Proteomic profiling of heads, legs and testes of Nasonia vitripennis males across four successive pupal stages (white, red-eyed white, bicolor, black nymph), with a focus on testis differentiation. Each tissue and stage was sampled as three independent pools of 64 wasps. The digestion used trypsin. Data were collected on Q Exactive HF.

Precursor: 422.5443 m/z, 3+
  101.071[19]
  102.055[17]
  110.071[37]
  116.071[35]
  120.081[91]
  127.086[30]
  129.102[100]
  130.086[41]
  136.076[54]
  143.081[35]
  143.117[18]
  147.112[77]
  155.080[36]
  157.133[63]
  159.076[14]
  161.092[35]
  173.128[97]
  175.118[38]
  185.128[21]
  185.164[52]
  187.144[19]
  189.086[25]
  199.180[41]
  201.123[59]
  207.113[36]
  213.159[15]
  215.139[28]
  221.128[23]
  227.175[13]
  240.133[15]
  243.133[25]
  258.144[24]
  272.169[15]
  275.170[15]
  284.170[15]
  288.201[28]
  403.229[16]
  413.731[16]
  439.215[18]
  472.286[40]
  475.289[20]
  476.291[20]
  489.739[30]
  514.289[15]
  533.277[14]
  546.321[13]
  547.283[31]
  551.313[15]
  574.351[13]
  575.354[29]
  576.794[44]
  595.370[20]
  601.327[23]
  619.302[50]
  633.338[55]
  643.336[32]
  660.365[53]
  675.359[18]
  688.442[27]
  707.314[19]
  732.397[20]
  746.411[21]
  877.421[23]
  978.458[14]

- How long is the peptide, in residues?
  11 residues long.

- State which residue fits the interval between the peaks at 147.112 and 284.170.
  They sit 137.058 apart, and that matches histidine (H) (residue mass 137.059).

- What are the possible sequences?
  STVTGIEM(ox)FHK
Assignment confidence: high, 99%

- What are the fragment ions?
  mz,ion
102.06,immonium E
110.07,immonium H
120.08,immonium F
129.10,y1-H2O
130.09,y1-NH3
147.11,y1
161.09,a2
189.09,b2
240.13,internal VTG-H2O
258.14,internal VTG
284.17,y2
439.22,y7^2
489.74,y8^2
707.31,y5
877.42,y7
978.46,y8

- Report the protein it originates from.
  Elongation factor Tu (100121273, A0A7M7H1V9), residues 306 to 316.